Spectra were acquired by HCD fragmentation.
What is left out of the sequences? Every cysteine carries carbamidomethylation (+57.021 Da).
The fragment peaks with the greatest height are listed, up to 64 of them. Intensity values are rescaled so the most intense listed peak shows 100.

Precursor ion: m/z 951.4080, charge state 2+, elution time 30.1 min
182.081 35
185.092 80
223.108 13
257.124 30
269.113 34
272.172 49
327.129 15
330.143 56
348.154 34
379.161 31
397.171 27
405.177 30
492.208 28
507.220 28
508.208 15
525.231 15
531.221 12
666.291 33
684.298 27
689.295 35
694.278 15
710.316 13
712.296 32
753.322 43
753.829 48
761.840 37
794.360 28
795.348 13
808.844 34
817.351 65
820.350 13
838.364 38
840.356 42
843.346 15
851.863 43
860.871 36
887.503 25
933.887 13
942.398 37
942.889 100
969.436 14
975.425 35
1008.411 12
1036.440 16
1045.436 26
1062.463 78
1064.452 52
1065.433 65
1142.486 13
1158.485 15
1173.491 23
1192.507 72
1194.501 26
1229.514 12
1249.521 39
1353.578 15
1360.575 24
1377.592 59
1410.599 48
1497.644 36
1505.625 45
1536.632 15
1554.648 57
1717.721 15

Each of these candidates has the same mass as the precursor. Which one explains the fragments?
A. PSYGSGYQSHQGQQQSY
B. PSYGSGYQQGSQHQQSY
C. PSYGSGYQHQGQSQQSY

PSYGSGYQSHQGQQQSY (A).

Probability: 99%
Explained peaks: [(182.08, "y_1"), (185.09, "b_2"), (257.12, "internal QQ"), (269.11, "y_2"), (330.14, "b_3-H2O"), (348.15, "b_3"), (379.16, "y_3-H2O"), (397.17, "y_3"), (405.18, "b_4"), (492.21, "b_5"), (507.22, "y_4-H2O"), (508.21, "y_4-NH3"), (525.23, "y_4"), (531.22, "b_6-H2O"), (684.30, "a_7"), (689.30, "b_13 2+"), (694.28, "b_7-H2O"), (710.32, "y_6"), (712.30, "b_7"), (753.32, "b_14 2+"), (753.83, "b_14 2+ isotope"), (808.84, "b_15-NH3 2+"), (817.35, "b_15 2+"), (820.35, "y_7-H2O"), (838.36, "y_7"), (840.36, "b_8"), (851.86, "b_16-H2O 2+"), (860.87, "b_16 2+"), (942.40, "precursor-H2O 2+"), (942.89, "precursor-NH3 2+"), (975.43, "y_8"), (1045.44, "y_9-NH3"), (1062.46, "y_9"), (1064.45, "b_10"), (1173.49, "y_10-NH3"), (1192.51, "b_11"), (1249.52, "b_12"), (1353.58, "y_11"), (1360.58, "b_13-NH3"), (1377.59, "b_13"), (1410.60, "y_12"), (1497.64, "y_13"), (1505.63, "b_14"), (1536.63, "y_14-H2O"), (1554.65, "y_14"), (1717.72, "y_15")]